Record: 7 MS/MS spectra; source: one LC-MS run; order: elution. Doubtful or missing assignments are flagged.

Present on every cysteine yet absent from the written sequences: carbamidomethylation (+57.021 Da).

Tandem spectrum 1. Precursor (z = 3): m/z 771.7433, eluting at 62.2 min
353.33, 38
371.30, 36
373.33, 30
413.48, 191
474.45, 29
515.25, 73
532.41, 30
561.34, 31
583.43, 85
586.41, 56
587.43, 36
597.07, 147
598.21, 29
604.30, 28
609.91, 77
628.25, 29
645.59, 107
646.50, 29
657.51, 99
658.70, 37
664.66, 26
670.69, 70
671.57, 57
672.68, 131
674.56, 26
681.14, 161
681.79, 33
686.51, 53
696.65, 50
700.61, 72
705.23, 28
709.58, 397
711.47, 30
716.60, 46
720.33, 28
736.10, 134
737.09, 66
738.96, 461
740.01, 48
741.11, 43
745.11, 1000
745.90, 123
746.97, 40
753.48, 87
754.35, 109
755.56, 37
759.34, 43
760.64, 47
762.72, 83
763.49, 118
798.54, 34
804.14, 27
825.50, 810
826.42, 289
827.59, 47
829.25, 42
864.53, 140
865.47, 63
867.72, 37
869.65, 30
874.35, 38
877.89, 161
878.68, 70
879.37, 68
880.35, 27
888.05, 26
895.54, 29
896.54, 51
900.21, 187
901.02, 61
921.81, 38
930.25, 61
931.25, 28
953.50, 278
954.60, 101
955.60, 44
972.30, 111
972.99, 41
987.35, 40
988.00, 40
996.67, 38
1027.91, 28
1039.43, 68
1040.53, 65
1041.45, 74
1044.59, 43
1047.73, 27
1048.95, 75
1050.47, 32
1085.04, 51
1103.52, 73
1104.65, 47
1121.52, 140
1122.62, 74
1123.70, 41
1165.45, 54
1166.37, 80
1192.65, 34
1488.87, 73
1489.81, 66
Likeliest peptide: LASVPSGGPAAAAAPAAGAPAAAPAEAK
Confidence: 0.90
Precursor error: -1.9 ppm | Bond coverage: 11 of 27
Annotation:
  371.30 b4
  413.48 y9 2+
  515.25 y5
  586.41 y6
  597.07 y14 2+
  645.59 b16 2+
  657.51 y7
  658.70 y7 M+1
  681.14 b17 2+
  709.58 b18 2+
  736.10 b19-H2O 2+
  738.96 y18 2+
  745.11 b19 2+
  825.50 y9
  826.42 y9 M+1
  864.53 b22 2+
  896.54 y10
  900.21 b23 2+
  953.50 y11
  954.60 y11 M+1
  972.30 y24 2+
  1050.47 b13
  1121.52 b14
  1122.62 b14 M+1
  1192.65 y14
  1488.87 b19
  1489.81 b19 M+1

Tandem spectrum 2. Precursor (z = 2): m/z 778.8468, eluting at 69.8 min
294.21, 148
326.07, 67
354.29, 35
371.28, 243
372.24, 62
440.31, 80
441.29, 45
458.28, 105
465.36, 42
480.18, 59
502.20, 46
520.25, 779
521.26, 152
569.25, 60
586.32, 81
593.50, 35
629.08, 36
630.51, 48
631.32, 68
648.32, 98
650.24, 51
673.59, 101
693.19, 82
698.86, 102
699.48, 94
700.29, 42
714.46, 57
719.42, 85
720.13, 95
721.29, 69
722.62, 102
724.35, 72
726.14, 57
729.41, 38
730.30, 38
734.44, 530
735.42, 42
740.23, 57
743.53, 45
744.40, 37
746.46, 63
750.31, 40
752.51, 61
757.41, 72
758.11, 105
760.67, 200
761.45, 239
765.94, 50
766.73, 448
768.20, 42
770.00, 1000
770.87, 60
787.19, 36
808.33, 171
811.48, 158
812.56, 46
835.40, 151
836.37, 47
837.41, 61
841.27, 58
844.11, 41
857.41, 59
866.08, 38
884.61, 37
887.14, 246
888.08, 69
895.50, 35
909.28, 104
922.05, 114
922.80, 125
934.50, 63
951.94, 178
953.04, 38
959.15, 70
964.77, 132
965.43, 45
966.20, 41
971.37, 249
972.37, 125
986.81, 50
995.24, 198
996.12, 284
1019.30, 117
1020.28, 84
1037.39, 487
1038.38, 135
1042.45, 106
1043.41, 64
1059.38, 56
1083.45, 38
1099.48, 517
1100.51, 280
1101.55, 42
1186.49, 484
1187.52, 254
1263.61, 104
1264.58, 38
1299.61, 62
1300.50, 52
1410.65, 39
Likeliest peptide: CPLSGACYQPEFK
Confidence: 0.99
Precursor error: -0.6 ppm | Bond coverage: 11 of 12
Annotation:
  294.21 y2
  371.28 b3
  372.24 b3 M+1
  440.31 b4-H2O
  458.28 b4
  502.20 y4-H2O
  520.25 y4
  521.26 y4 M+1
  586.32 b6
  631.32 y5-NH3
  648.32 y5
  698.86 y12 2+
  770.00 precursor-H2O 2+
  811.48 y6
  812.56 y6 M+1
  909.28 b8
  971.37 y7
  972.37 y7 M+1
  1019.30 b9-H2O
  1020.28 b9-H2O M+1
  1037.39 b9
  1038.38 b9 M+1
  1042.45 y8
  1043.41 y8 M+1
  1099.48 y9
  1100.51 y9 M+1
  1186.49 y10
  1187.52 y10 M+1
  1263.61 b11
  1264.58 b11 M+1
  1299.61 y11
  1300.50 y11 M+1
  1410.65 b12

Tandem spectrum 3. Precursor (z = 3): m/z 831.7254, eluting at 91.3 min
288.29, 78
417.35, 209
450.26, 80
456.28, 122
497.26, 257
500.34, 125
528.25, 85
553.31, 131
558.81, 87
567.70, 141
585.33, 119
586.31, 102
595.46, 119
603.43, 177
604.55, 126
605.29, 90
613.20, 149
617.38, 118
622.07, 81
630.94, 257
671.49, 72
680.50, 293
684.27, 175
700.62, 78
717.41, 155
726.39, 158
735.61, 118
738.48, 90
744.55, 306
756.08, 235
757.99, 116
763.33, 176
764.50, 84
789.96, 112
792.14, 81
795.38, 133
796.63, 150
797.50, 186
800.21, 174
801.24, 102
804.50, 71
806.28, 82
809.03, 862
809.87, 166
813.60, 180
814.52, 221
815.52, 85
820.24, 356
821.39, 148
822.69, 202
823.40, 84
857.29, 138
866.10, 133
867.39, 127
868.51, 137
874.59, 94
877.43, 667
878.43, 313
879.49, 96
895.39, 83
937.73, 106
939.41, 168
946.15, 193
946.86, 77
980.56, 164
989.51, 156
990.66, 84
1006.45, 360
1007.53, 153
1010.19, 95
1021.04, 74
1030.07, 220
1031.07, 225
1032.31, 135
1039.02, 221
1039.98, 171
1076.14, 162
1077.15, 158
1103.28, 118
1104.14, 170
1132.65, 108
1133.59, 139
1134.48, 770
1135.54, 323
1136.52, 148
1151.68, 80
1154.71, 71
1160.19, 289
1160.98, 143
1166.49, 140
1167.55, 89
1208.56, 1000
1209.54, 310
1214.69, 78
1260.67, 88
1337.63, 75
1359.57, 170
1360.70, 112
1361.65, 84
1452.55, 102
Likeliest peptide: SVYAHFPINCAVQEGGCSVEIR
Confidence: 0.99
Precursor error: -1.3 ppm | Bond coverage: 12 of 21
Annotation:
  288.29 y2
  417.35 y3
  585.33 y5-H2O
  595.46 b10 2+
  603.43 y5
  617.38 y11 2+
  630.94 b11 2+
  671.49 b12-H2O 2+
  680.50 b12 2+
  744.55 b13 2+
  763.33 y6
  764.50 y6 M+1
  789.96 y14 2+
  809.03 b14 2+
  820.24 y7
  821.39 y7 M+1
  866.10 b16 2+
  877.43 y8
  878.43 y8 M+1
  946.15 b17 2+
  989.51 b18 2+ or y9-NH3
  1006.45 y9
  1007.53 y9 M+1
  1039.02 b19 2+
  1134.48 y10
  1135.54 y10 M+1
  1160.19 b21 2+
  1260.67 b11
  1359.57 b12
  1360.70 b12 M+1

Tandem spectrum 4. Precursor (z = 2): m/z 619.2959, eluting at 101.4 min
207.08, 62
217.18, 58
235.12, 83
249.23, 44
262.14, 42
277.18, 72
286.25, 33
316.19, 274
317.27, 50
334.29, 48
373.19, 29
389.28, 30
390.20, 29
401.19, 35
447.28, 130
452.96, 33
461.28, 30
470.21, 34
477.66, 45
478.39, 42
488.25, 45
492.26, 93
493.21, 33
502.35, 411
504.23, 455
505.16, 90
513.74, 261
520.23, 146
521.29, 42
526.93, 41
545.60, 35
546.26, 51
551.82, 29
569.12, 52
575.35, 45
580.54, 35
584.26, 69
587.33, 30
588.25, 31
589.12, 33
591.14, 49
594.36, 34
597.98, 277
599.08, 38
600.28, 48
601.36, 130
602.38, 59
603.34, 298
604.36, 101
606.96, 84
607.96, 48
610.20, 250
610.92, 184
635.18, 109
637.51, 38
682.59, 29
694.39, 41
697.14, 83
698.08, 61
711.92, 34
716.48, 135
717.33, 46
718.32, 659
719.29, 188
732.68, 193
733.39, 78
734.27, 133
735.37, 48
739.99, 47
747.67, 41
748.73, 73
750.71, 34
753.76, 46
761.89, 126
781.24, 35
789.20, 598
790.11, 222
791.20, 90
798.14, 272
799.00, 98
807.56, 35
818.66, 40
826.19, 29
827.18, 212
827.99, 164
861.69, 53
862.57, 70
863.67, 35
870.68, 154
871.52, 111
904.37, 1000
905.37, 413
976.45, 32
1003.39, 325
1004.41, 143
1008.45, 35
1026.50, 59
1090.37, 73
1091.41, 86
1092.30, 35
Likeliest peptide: FSVWDVGGQDK
Confidence: 0.99
Precursor error: -0.2 ppm | Bond coverage: 9 of 10
Annotation:
  207.08 a2
  217.18 b2-H2O
  235.12 b2
  262.14 y2
  316.19 b3-H2O
  334.29 b3
  373.19 y3-NH3
  390.20 y3
  447.28 y4
  492.26 a4
  502.35 y9 2+
  504.23 y5
  505.16 y5 M+1
  520.23 b4
  521.29 b4 M+1
  603.34 y6
  604.36 y6 M+1
  610.20 precursor-H2O 2+
  635.18 b5
  718.32 y7
  719.29 y7 M+1
  734.27 b6
  735.37 b6 M+1
  904.37 y8
  905.37 y8 M+1
  976.45 b9
  1003.39 y9
  1004.41 y9 M+1
  1091.41 b10
  1092.30 b10 M+1

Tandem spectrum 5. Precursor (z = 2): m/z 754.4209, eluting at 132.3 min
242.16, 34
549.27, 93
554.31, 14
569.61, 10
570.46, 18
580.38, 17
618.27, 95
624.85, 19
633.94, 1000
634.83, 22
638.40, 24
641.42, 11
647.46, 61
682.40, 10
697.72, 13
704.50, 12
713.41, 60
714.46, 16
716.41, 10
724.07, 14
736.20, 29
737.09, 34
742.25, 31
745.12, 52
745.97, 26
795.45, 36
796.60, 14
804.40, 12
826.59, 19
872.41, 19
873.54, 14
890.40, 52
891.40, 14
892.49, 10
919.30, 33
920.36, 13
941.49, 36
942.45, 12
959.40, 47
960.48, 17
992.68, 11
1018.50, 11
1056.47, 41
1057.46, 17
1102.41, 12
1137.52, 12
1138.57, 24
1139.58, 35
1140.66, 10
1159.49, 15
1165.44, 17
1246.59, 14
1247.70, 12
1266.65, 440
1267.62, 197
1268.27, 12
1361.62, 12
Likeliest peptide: LQPLDDLPQLLDK
Confidence: 0.99
Precursor error: -1.4 ppm | Bond coverage: 4 of 12
Annotation:
  242.16 b2
  549.27 b5-H2O
  633.94 y11 2+
  713.41 y6
  714.46 y6 M+1
  795.45 b7
  796.60 b7 M+1
  941.49 y8
  942.45 y8 M+1
  1056.47 y9
  1057.46 y9 M+1
  1266.65 y11
  1267.62 y11 M+1

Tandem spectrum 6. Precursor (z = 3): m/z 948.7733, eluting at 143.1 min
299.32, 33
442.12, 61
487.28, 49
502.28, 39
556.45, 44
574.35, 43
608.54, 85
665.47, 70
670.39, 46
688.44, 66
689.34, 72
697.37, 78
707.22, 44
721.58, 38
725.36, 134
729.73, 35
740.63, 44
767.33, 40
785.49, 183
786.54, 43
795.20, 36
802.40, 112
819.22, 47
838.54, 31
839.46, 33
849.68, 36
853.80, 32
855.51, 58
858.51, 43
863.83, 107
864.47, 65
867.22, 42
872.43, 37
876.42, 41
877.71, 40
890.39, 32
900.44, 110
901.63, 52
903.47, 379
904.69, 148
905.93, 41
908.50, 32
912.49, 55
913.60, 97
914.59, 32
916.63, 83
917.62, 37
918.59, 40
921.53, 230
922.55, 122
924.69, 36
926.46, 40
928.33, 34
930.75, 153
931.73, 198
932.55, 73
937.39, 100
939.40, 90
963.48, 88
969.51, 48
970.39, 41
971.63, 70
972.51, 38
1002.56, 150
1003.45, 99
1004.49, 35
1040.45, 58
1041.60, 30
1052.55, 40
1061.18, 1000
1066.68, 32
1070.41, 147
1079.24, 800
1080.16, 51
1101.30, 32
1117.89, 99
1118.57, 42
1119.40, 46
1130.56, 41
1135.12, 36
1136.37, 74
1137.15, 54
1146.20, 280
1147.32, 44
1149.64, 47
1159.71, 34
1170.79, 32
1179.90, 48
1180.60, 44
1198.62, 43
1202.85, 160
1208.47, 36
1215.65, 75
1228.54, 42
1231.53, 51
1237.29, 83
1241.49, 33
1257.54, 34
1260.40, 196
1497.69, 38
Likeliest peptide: [Acetyl]-SEIDSNPFADPQTANPFADPSVQQAR
Confidence: 0.99
Precursor error: -0.6 ppm | Bond coverage: 8 of 25
Annotation:
  487.28 b4
  502.28 y4
  574.35 b5
  608.54 y11 2+ or b11 2+
  785.49 y7
  786.54 y7 M+1
  863.83 b16 2+ or y16 2+
  900.44 y8
  901.63 y8 M+1
  921.53 y17 2+
  937.39 b17 2+
  971.63 y9
  972.51 y9 M+1
  1079.24 y20 2+ or b20 2+
  1237.29 y23 2+

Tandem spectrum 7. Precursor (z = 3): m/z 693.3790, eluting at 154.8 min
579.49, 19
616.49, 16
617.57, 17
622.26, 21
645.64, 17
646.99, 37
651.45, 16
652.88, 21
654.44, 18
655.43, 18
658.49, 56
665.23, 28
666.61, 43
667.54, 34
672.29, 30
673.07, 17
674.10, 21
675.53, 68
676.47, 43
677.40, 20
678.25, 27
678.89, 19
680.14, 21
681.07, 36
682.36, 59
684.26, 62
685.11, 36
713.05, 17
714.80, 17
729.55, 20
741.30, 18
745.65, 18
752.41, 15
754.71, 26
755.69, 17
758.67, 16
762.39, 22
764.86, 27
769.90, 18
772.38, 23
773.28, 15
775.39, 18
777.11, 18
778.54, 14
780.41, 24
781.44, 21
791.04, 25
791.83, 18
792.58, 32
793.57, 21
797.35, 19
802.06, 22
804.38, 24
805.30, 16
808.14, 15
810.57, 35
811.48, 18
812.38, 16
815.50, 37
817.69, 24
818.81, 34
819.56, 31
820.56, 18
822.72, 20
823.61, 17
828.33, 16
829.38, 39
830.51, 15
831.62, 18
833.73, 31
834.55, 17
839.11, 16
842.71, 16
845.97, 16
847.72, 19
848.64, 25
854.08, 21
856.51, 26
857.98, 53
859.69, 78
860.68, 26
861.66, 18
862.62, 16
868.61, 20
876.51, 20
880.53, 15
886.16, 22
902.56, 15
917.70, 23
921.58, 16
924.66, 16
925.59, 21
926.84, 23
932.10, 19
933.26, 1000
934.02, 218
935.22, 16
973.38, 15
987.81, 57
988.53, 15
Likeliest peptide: NVFDEAILAALEPPEPPKK
Confidence: 0.80
Annotation:
  933.26 y17 2+

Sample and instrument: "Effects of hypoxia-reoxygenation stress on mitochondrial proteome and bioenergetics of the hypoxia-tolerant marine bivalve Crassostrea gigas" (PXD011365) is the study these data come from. Organism(s): Magallana gigas. Conditions of this sample: material: gill mitochondria; extract: phosphoprotein-enriched mitochondrial proteins. The digest was prepared with trypsin. Fragmentation method: CID. Fragment masses are of low resolution, good to about 0.5 m/z.